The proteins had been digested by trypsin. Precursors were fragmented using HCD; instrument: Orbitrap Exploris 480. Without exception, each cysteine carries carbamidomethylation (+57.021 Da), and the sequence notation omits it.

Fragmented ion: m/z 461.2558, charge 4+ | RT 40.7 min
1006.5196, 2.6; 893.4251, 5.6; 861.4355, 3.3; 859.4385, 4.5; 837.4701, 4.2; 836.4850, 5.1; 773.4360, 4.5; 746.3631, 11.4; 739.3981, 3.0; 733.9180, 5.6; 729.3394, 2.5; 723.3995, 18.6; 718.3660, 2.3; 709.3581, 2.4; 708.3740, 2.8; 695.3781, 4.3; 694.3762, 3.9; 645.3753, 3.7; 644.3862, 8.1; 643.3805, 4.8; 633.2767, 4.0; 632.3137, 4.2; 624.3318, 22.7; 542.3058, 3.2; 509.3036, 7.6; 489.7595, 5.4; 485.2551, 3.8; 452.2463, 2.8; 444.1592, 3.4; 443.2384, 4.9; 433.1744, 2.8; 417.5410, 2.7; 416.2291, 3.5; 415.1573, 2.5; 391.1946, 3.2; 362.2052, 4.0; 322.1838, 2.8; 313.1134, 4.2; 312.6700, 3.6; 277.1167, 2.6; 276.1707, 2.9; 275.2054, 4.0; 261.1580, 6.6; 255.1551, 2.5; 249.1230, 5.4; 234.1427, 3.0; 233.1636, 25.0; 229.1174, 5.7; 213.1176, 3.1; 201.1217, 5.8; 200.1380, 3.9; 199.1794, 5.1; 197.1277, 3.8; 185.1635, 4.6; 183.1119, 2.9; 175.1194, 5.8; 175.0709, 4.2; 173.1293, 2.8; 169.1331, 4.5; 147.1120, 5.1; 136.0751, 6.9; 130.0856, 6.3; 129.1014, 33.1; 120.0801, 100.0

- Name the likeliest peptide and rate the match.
  FLDSTSKNLLVDSFKK (prob. 99%)

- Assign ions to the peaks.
  imm(F) 120.0801, y1-H2O 129.1014, a2 233.1636, y5 624.3318, y6 723.3995, y4 509.3036, b2 261.1580, y1-NH3 130.0856, internal-LD-CO 201.1217, internal-LD 229.1174, y13^2+ 733.9180, b8 893.4251, y1 147.1120, y7 836.4850, b6-H2O 633.2767, y2 275.2054, y6^2+ 362.2052, y5^2+ 312.6700, internal-FK 276.1707, b9 1006.5196, y4^2+ 255.1551

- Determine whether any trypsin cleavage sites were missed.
  2 skipped, after K7 and K15.

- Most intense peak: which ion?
  The signal at m/z 120.0801 is annotated imm(F): the immonium ion of phenylalanine.